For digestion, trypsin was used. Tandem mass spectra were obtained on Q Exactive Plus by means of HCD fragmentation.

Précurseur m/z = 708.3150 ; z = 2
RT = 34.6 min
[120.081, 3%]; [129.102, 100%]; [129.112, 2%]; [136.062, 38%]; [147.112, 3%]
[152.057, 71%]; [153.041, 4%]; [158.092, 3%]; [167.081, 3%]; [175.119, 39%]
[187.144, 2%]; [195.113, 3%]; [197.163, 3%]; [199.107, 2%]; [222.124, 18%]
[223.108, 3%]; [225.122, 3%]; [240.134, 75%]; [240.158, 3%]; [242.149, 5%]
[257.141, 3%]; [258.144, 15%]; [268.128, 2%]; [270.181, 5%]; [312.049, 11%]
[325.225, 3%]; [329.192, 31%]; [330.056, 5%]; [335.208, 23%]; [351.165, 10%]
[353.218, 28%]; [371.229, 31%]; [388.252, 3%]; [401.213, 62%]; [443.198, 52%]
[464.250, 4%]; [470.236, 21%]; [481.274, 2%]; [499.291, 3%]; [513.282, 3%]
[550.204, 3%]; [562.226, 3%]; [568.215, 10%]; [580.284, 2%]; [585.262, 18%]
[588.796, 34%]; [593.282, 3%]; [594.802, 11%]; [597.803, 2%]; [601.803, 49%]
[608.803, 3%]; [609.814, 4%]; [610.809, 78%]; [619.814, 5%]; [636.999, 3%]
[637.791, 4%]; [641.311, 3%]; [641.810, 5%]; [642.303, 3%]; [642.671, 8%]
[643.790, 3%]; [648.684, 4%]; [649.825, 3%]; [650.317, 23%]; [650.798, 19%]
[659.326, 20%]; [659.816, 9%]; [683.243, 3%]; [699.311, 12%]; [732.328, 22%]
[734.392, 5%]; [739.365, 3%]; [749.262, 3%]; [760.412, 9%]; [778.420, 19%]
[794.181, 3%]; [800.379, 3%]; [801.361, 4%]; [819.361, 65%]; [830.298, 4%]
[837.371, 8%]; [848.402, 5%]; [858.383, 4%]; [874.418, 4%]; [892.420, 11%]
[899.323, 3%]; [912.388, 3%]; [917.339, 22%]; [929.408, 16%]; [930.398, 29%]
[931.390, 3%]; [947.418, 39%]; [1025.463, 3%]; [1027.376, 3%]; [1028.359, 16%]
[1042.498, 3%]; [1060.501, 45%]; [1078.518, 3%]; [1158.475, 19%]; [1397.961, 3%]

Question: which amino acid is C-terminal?
Arginine (R).

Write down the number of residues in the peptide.
11 residues in total.

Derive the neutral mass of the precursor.
From (m/z − 1.00728) × 2 we get 1414.615 Da.

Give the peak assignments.
y(1) (175.119), y(3) (401.213), y(4) (568.215), y(5) (683.243), y(6) (830.298), y(7) (917.339), y(9) (1158.475), y(10)++ (643.790), b(2) (258.144), b(3) (371.229), b(4) (499.291), b(7) (848.402), y(1)-NH3 (158.092), y(4)-H3PO4 (470.236), y(4)-H2O (550.204), y(5)-H3PO4 (585.262), y(6)-H3PO4 (732.328), y(7)-H3PO4 (819.361), y(7)-H2O (899.323), y(8)-H3PO4 (947.418), y(8)-H2O (1027.376), y(8)-NH3 (1028.359), y(9)-H3PO4 (1060.501), y(10)-H3PO4++ (594.802), b(2)-H2O (240.134), b(3)-H2O (353.218), b(4)-H2O (481.274), precursor-H3PO4++ (659.326), precursor-H2O++ (699.311), internal LQ (242.149), imm. F (120.081), imm. R (129.112)

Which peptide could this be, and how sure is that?
EKLQSFDS[Phospho]PER
Probability correct: 0.99

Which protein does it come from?
RNA-binding protein 6 (RBM6, P78332), residues 1018 to 1028.

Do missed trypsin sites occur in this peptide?
Total missed: 1 (after K2).